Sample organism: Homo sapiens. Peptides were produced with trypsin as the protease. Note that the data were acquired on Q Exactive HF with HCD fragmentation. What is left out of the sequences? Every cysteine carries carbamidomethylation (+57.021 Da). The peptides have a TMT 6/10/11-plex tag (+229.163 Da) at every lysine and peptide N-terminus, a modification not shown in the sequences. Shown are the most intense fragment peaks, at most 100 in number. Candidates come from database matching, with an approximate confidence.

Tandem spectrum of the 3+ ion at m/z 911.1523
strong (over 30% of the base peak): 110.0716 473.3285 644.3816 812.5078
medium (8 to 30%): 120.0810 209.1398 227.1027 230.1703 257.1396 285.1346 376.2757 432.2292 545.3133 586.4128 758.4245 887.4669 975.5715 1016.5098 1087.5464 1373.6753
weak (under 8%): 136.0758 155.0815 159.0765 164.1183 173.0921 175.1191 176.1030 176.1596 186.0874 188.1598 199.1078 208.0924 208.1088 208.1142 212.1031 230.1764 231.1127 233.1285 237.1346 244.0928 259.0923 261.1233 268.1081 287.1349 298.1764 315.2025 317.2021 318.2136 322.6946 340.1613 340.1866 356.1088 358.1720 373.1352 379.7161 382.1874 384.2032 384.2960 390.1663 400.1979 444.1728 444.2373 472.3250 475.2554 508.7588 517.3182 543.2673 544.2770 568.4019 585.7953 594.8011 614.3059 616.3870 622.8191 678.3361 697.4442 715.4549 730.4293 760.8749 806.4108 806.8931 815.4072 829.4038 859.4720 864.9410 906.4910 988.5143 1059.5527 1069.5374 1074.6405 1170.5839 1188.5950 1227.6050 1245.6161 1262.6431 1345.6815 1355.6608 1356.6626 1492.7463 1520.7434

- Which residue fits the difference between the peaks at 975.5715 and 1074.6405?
  Gap of 99.0690 observed, consistent with residue mass 99.0684 for valine (V).

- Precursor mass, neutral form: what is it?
  2730.435 Da, obtained as 3 × (m/z − 1.00728).

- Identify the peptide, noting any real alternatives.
  SDLVNEEATGQFHVYPELPK (0.99)

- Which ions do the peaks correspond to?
  y2 (473.3285); H immonium (110.0716); y5 (812.5078); b4 (644.3816); intact tag (230.1703); b2 (432.2292); b7 (1016.5098); b6 (887.4669); y1 (376.2757); b5 (758.4245); b3 (545.3133); b8 (1087.5464); y6 (975.5715); y3 (586.4128); b11 (1373.6753); F immonium (120.0810); internal PE (227.1027); internal FH-CO (257.1396); internal HV-CO (209.1398); internal FH (285.1346); b12 (1520.7434); b10 (1245.6161); Y immonium (136.0758); internal HV (237.1346); b9 (1188.5950); internal TGQ (287.1349); internal NE (244.0928); internal FHV (384.2032); internal PEL (340.1866); a6 (859.4720); internal YPE (390.1663); b13^2 (829.4038); internal GQ (186.0874); y4 (715.4549); internal TG (159.0765); b1 (317.2021); a4 (616.3870); internal AT (173.0921); a7 (988.5143); y7 (1074.6405); internal PE-CO (199.1078); a12 (1492.7463); internal NEE (373.1352); b10-H2O (1227.6050); internal YP (261.1233); internal EE (259.0923); a11 (1345.6815); y3-H2O (568.4019); b9-H2O (1170.5839); y4-H2O (697.4442); internal YP-CO (233.1285); internal AT-H2O (155.0815); internal HVY (400.1979); a3 (517.3182); a8 (1059.5527); b8-H2O (1069.5374); b11-H2O isotope (1356.6626); internal ATGQ (358.1720); a5 (730.4293); b11-H2O (1355.6608); internal NEEA (444.1728)